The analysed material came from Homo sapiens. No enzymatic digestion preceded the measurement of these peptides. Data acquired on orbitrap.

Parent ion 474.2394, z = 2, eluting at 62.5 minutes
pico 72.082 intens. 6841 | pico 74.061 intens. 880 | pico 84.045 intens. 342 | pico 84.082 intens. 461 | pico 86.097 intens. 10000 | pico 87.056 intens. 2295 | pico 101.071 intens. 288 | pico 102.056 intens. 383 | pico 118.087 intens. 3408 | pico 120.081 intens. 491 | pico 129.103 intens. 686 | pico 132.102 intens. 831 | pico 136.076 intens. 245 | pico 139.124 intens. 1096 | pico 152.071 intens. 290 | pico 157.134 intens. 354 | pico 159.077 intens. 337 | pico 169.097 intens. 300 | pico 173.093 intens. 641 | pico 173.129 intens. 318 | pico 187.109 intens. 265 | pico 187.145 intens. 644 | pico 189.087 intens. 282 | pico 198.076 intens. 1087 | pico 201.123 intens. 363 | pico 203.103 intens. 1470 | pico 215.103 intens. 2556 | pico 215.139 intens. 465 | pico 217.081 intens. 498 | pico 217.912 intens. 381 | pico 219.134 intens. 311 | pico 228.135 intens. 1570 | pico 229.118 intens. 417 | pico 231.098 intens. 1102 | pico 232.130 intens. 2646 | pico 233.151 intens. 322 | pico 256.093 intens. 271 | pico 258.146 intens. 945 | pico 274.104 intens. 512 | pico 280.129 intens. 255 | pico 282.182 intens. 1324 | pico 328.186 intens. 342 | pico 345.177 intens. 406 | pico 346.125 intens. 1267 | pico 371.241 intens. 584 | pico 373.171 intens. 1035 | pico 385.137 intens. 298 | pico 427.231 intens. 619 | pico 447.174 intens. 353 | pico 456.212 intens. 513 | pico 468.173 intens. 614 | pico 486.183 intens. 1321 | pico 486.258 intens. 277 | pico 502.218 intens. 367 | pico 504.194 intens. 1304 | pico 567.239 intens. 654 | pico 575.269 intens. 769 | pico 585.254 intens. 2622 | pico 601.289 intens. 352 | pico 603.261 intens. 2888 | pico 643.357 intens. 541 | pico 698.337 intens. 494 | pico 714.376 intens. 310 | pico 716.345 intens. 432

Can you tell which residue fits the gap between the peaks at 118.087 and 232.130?
The interval measures 114.043 and matches asparagine (N), residue mass 114.043.

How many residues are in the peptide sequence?
Length: 9 residues.

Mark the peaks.
118.09 y1 +V | 232.13 y2 +N | 231.10 b2 +TE | 346.13 b3 +D | 447.17 b4 +T | 504.19 b5 +G | 603.26 b6 +V | 716.35 b7 +L | 215.10 y2-NH3 | 328.19 y3-NH3 | 486.18 b5-H2O | 585.25 b6-H2O | 698.34 b7-H2O | 74.06 a1 | 203.10 a2 | 575.27 a6 | 159.08 int(TG) | 189.09 int(DT-CO) | 217.08 int(DT) | 228.14 int(LN) | 256.09 int(DTG-H2O) | 258.15 int(TGV) | 274.10 int(DTG) | 373.17 int(DTGV) | 72.08 immonium V | 84.05 immonium E-H2O | 86.10 immonium L/I | 87.06 immonium N | 102.06 immonium E

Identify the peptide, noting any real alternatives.
1. TEDTGVLNV | 99%

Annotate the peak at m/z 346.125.
It is b3 at m/z 346.125: the first 3 residues (TED), charge 1+.

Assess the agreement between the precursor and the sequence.
Against the calculated m/z of 474.2376, the error is +3.7 ppm.

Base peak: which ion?
m/z 86.097 is immonium L/I: the immonium ion of leucine or isoleucine.

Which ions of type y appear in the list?
y1 and y2.